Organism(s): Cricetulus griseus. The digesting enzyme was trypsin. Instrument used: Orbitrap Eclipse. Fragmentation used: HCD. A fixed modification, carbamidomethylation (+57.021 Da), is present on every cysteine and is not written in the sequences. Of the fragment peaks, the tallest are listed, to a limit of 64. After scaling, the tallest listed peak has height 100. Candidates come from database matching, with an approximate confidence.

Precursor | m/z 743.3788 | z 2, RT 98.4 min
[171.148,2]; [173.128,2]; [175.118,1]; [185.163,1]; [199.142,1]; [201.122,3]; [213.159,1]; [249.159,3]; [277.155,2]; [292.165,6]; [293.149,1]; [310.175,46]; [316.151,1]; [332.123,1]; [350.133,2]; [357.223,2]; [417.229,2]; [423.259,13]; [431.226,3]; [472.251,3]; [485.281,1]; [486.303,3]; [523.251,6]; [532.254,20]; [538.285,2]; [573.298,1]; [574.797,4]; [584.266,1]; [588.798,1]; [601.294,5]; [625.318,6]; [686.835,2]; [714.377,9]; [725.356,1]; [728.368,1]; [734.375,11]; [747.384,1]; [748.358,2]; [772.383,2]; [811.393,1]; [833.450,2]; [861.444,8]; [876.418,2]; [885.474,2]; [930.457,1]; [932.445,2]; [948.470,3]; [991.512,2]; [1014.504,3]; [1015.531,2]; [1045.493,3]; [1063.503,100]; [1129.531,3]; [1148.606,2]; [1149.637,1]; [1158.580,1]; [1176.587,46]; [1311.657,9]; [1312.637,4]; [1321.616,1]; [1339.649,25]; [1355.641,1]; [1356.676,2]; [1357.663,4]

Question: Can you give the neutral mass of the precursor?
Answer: 1484.743 Da, calculated as (m/z − 1.00728) × 2.

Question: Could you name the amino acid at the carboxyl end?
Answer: K, that is, lysine.

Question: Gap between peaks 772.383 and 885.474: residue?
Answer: Peak-to-peak difference 113.091; matches leucine or isoleucine (L/I), residue mass 113.084.

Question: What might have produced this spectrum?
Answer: ISRDELFSDIYK
Certainty: firm, 99%

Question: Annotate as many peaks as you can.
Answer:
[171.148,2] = ?; [173.128,2] = a2; [175.118,1] = ?; [185.163,1] = ?; [199.142,1] = ?; [201.122,3] = b2; [213.159,1] = ?; [249.159,3] = int. IY-CO; [277.155,2] = int. IY; [292.165,6] = y2-H2O; [293.149,1] = y2-NH3; [310.175,46] = y2; [316.151,1] = int. SDI; [332.123,1] = int. FSD-H2O; [350.133,2] = int. FSD; [357.223,2] = b3; [417.229,2] = ?; [423.259,13] = y3; [431.226,3] = b7++; [472.251,3] = b4; [485.281,1] = ?; [486.303,3] = ?; [523.251,6] = b9-H2O++; [532.254,20] = b9++; [538.285,2] = y4; [573.298,1] = a5; [574.797,4] = ?; [584.266,1] = b5-NH3; [588.798,1] = b10++; [601.294,5] = b5; [625.318,6] = y5; [686.835,2] = y11++; [714.377,9] = b6; [725.356,1] = ?; [728.368,1] = ?; [734.375,11] = precursor-H2O++; [747.384,1] = ?; [748.358,2] = ?; [772.383,2] = y6; [811.393,1] = ?; [833.450,2] = a7; [861.444,8] = b7; [876.418,2] = ?; [885.474,2] = y7; [930.457,1] = b8-H2O; [932.445,2] = ?; [948.470,3] = b8; [991.512,2] = ?; [1014.504,3] = y8; [1015.531,2] = ?; [1045.493,3] = b9-H2O; [1063.503,100] = b9; [1129.531,3] = y9; [1148.606,2] = ?; [1149.637,1] = ?; [1158.580,1] = b10-H2O; [1176.587,46] = b10; [1311.657,9] = a11; [1312.637,4] = ?; [1321.616,1] = ?; [1339.649,25] = b11; [1355.641,1] = y11-NH3; [1356.676,2] = ?; [1357.663,4] = ?

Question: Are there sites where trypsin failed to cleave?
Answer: 1 left uncut: after R3.

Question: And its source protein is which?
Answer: Translationally-controlled tumor protein (Tpt1, A0A8C2MTK2), residues 8 to 19.

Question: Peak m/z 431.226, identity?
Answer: The annotation at m/z 431.226 is b7++, which stands for the first 7 residues (ISRDELF), charge 2+.